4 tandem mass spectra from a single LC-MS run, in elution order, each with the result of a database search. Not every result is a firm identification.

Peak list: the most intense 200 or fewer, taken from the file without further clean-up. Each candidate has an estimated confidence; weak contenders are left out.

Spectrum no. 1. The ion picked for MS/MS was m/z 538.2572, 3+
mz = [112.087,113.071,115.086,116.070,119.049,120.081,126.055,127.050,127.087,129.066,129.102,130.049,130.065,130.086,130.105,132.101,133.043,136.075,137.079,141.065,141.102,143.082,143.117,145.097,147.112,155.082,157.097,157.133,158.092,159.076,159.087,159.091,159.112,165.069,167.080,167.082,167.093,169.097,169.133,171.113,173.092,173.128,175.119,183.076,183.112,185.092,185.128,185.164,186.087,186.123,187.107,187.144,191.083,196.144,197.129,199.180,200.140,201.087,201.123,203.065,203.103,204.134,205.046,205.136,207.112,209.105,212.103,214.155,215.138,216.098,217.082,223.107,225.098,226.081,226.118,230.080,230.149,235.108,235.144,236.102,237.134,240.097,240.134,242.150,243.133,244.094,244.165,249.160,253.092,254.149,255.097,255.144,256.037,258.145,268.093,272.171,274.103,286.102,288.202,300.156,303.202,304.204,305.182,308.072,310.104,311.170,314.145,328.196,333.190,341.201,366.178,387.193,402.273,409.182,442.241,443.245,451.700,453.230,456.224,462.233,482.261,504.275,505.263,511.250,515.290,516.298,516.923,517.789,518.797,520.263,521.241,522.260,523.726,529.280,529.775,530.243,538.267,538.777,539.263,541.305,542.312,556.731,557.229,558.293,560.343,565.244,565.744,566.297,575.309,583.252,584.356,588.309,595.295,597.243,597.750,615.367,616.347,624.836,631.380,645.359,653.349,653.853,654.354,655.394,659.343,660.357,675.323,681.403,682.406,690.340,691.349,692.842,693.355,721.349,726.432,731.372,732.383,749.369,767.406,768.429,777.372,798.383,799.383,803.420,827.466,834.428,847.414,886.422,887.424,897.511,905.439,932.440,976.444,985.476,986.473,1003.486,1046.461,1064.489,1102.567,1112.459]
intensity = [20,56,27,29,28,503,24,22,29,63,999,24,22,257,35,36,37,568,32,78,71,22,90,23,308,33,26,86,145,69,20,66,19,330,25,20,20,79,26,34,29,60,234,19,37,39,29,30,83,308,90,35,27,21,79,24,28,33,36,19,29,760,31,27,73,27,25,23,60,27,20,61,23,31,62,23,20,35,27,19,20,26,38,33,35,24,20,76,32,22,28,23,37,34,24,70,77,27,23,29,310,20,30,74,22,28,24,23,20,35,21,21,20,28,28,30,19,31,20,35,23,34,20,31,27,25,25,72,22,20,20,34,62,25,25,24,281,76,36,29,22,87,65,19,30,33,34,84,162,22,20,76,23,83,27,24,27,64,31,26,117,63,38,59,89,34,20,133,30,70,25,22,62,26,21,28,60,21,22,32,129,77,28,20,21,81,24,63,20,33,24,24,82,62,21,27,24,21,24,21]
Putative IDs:
#1 M[Oxidation]C[Carbamidomethyl]GVDHIH[Oxidation]AGTVVGK, 40%
#2 M[Oxidation]C[Carbamidomethyl]GVDH[Oxidation]IHAGTVVGK, 30%
These differ only in where the modification sits.
Measured neutral mass: 1611.750 Da
Fragment matches under the best match: y1-H2O+ 129.10 | y1-NH3+ 130.09 | C(cam) immonium 133.04 | y1+ 147.11 | y2-H2O+ 186.12 | y2-NH3+ 187.11 | y2+ 204.13 | y2+ M+1 205.14 | int(GTV-H2O) 240.13 | int(GTV) 258.15 | y3+ 303.20 | y3+ M+1 304.20 | b2+ 308.07 | int(DHI) 366.18 | y4+ 402.27 | int(GVDH) 409.18 | precursor-CH4SO+++ 516.92 | y10++ 517.79 | y6+ 560.34 | y11-H2O++ 566.30 | y11++ 575.31 | b11-H2O++ 597.24 | b11-H2O++ M+1 597.75 | y12++ 624.84 | y7+ 631.38 | y13++ 653.35 | y13++ M+1 653.85 | y13++ M+2 654.35 | y8-NH3+ 767.41 | y9+ 897.51

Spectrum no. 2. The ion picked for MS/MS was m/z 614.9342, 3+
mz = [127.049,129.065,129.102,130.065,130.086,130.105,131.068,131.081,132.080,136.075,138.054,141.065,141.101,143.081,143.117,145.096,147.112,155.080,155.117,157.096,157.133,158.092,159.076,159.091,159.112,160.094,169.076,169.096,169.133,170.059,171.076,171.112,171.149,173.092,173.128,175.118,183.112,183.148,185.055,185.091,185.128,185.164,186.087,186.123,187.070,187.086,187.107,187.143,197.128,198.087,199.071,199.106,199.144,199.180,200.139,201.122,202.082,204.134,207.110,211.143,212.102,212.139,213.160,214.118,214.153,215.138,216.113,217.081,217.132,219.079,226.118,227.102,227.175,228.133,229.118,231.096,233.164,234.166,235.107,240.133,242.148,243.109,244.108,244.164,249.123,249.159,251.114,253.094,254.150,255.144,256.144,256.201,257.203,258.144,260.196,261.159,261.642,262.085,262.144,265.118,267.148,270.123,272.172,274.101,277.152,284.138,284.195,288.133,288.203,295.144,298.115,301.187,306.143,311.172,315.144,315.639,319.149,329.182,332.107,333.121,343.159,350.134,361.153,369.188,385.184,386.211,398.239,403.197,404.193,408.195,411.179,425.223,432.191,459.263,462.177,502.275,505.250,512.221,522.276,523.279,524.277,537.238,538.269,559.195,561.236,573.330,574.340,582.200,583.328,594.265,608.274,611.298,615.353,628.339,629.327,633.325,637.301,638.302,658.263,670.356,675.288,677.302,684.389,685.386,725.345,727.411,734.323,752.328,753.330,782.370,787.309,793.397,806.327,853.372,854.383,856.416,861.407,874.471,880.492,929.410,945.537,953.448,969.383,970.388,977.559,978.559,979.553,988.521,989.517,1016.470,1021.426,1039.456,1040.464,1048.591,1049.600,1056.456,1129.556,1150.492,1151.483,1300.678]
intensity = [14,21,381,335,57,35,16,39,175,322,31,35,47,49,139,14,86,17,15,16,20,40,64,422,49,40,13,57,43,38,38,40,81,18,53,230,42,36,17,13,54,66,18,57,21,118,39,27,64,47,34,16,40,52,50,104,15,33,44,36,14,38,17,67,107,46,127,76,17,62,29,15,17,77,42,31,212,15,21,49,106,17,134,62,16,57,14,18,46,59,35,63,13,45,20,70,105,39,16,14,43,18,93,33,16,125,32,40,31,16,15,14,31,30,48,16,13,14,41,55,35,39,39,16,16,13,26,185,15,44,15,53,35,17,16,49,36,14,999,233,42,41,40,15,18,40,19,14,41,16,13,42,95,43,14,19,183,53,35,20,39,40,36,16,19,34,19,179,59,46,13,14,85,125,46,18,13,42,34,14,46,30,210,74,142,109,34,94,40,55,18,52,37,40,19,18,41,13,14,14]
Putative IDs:
#1 GWAM[Oxidation]NVEWTDDPH[Oxidation]PR, 75%
Measured neutral mass: 1841.781 Da
Fragment matches: y1-NH3+ 158.09 | W immonium 159.09 | W immonium M+1 160.09 | y1+ 175.12 | a2+ 216.11 | b2+ 244.11 | y2-NH3+ 255.14 | y4++ 261.64 | y4++ M+1 262.14 | y2+ 272.17 | b3+ 315.14 | int(TDD) 332.11 | int(AM[Oxidation]N) 333.12 | int(NVE) 343.16 | int(M[Oxidation]NV) 361.15 | y3-NH3+ 408.20 | y3+ 425.22 | int(AM[Oxidation]NV) 432.19 | b4+ 462.18 | y4-NH3+ 505.25 | b5-CH4SO+ 512.22 | y4+ 522.28 | y4+ M+1 523.28 | y4+ M+2 524.28 | b5-NH3+ 559.20 | y5+ 637.30 | y5+ M+1 638.30 | b6-NH3+ 658.26 | b6+ 675.29 | y6-H2O+ 734.32 | y6+ 752.33 | y6+ M+1 753.33 | b7-NH3+ 787.31 | y7+ 853.37 | y7+ M+1 854.38 | y8+ 1039.46 | y8+ M+1 1040.46 | y9-H2O+ 1150.49

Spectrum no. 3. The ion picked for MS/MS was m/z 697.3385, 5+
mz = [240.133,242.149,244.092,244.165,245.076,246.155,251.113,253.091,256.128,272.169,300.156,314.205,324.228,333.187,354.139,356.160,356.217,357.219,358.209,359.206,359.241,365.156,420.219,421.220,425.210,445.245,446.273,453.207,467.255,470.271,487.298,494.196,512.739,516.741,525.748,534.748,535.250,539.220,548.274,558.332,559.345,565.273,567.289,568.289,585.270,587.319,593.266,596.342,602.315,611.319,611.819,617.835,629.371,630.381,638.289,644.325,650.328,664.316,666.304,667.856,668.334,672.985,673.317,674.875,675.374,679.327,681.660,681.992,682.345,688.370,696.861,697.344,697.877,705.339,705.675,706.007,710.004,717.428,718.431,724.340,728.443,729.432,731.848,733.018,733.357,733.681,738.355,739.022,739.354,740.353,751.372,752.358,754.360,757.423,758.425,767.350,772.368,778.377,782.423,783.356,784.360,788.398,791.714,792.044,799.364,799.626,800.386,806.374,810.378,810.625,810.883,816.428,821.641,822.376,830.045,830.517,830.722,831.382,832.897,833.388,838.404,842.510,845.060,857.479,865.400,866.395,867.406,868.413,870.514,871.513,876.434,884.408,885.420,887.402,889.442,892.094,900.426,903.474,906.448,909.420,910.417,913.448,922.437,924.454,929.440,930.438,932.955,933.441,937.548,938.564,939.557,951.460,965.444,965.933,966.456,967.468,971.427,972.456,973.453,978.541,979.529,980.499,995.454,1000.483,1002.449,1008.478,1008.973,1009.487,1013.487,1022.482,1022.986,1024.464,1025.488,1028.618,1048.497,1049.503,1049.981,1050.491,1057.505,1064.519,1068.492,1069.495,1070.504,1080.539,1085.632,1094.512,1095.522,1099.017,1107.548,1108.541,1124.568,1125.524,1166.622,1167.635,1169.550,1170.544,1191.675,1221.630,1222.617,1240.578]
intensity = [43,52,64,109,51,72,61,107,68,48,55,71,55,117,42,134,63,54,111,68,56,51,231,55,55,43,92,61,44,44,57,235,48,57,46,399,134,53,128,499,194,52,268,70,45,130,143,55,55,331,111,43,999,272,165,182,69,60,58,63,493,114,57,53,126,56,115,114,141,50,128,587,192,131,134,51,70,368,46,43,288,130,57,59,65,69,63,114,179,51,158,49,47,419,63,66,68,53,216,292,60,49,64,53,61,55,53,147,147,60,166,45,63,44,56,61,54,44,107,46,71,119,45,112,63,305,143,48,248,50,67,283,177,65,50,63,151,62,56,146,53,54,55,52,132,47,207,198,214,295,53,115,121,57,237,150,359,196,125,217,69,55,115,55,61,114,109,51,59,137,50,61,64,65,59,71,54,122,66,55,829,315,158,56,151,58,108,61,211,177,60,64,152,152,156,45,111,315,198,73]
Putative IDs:
#1 TVVTDHNAIDLDQAKIEDLLATPSTDTFSSAR and a calcium ion in place of two protons (+37.947 Da), position not fixed by the fragments, 40%
Measured neutral mass: 3481.656 Da
Fragment matches: y2+ 246.16 | int(AID) 300.16 | y3+ 333.19 | int(TDH) 354.14 | y4+ 420.22 | y4+ M+1 421.22 | int(VTDH) 453.21 | y10-H2O++ 525.75 | y10++ 534.75 | y10++ M+1 535.25 | y5+ 567.29 | y5+ M+1 568.29 | y11++ 585.27 | y6-H2O+ 650.33 | y6+ 668.33 | b18+++ 672.99 | b18+++ M+1 673.32 | b14-H2O++ 738.36 | y7+ 783.36 | y7+ M+1 784.36 | b8+ 838.40 | y8-H2O+ 866.40 | y8+ 884.41 | y9+ 971.43 | y19-NH3++ 1022.48 | y19-NH3++ M+1 1022.99 | b10-H2O+ 1048.50 | b10-H2O+ M+1 1049.50 | y10-H2O+ 1050.49 | y10+ 1068.49 | y10+ M+1 1069.50 | y10+ M+2 1070.50 | y11+ 1169.55 | y11+ M+1 1170.54 | y12+ 1240.58

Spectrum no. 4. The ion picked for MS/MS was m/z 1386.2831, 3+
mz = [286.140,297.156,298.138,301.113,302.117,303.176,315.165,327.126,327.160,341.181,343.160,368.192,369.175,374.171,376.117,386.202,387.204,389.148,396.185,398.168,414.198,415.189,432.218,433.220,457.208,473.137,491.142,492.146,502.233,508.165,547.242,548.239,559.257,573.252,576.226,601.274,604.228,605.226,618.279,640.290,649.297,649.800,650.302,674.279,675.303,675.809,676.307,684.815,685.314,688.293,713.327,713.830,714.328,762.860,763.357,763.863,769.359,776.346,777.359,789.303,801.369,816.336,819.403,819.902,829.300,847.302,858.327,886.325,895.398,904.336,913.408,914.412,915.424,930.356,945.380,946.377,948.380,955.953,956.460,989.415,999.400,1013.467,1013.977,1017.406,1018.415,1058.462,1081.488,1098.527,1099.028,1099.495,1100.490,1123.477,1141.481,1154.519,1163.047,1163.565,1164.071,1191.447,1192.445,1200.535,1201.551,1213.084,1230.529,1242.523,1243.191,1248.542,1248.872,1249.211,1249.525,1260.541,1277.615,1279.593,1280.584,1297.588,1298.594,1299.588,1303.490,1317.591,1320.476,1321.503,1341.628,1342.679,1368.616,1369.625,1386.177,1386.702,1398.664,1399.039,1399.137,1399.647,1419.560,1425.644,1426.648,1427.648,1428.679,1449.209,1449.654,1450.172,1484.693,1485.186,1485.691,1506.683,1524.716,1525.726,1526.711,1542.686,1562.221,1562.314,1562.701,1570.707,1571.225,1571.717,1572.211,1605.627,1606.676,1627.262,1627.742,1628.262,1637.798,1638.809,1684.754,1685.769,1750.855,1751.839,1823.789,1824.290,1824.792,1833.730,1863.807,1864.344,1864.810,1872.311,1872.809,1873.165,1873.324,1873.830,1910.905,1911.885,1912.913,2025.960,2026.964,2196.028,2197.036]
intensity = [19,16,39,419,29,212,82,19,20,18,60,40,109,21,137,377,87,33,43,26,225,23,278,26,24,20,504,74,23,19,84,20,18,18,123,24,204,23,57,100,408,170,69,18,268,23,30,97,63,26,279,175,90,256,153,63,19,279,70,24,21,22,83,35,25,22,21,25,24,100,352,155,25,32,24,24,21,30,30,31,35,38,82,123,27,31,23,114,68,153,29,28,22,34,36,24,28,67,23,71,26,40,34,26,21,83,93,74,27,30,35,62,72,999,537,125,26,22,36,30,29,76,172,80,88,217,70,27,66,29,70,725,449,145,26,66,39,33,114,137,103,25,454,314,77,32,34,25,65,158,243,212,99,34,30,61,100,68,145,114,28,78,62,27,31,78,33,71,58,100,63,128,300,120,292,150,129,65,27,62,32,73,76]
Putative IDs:
#1 AGGDLPM[Dioxidation]DDIGDATNEEVEGLDC[Carbamidomethyl]LIVGAPTWHTGADEQR, 85%
Matched intensity: 76%; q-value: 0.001; Measured neutral mass: 4155.827 Da
Fragment matches: int(GDL) 286.14 | b4+ 301.11 | b4+ M+1 302.12 | y2+ 303.18 | int(GGDL) 343.16 | int(LPM[Dioxidation]) 374.17 | int(PM[Dioxidation]D) 376.12 | a5+ 386.20 | int(C[Carbamidomethyl]LI) 387.20 | int(LDC[Carbamidomethyl]) 389.15 | b5-H2O+ 396.19 | b5+ 414.20 | y3-NH3+ 415.19 | y3+ 432.22 | y3+ M+1 433.22 | y8++ 457.21 | int(PM[Dioxidation]DD) 491.14 | int(PM[Dioxidation]DD) M+1 492.15 | int(LDC[Carbamidomethyl]L) 502.23 | y4+ 547.24 | int(PM[Dioxidation]DDI) 604.23 | int(PM[Dioxidation]DDI) M+1 605.23 | y5+ 618.28 | y11-H2O++ 640.29 | y11++ 649.30 | y11++ M+1 649.80 | y11++ M+2 650.30 | b7+ 674.28 | y6+ 675.30 | y6+ M+1 676.31 | y12++ 684.82 | y12++ M+1 685.31 | y13++ 713.33 | y13++ M+1 713.83 | y13++ M+2 714.33 | y14++ 762.86 | y14++ M+1 763.36 | y14++ M+2 763.86 | y7+ 776.35 | b8+ 789.30 | y15++ 819.40 | y15++ M+1 819.90 | b9-H2O+ 886.33 | y8-H2O+ 895.40 | b9+ 904.34 | y8+ 913.41 | y8+ M+1 914.41 | y8+ M+2 915.42 | y17++ 955.95 | y17++ M+1 956.46 | a10+ 989.42 | b10-H2O+ 999.40 | y18++ 1013.47 | y18++ M+1 1013.98 | b10+ 1017.41 | b10+ M+1 1018.42 | y9-H2O+ 1081.49 | y20++ 1098.53 | y20++ M+1 1099.03 | y9+ 1099.50 | y9+ M+1 1100.49 | y21-NH3++ 1154.52 | y21++ 1163.05 | y10+ 1200.54 | y11-H2O+ 1279.59 | y11+ 1297.59 | y11+ M+1 1298.59 | y11+ M+2 1299.59 | y24++ 1341.63 | y12+ 1368.62 | y12+ M+1 1369.63 | y13+ 1425.64 | y13+ M+1 1426.65 | y13+ M+2 1427.65 | y27++ 1484.69 | y27++ M+1 1485.19 | y27++ M+2 1485.69 | y14-H2O+ 1506.68 | y14+ 1524.72 | y14+ M+1 1525.73 | y29++ 1570.71 | y30++ 1627.26 | y15+ 1637.80 | y15+ M+1 1638.81 | y31++ 1684.75 | y16+ 1750.86 | y33++ 1823.79 | y33++ M+1 1824.29 | y33++ M+2 1824.79 | y34-NH3++ 1863.81 | y34++ 1872.31 | y34++ M+1 1872.81 | y34++ M+2 1873.32 | y34++ M+3 1873.83 | y17+ 1910.91 | y18+ 2025.96 | y18+ M+1 2026.96 | y20+ 2196.03 | y20+ M+1 2197.04

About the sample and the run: The sample comes from Phaeodactylum tricornutum. Recorded for this sample: material: cells. The proteins underwent trypsin digestion. The instrument in this experiment was Q Exactive Plus.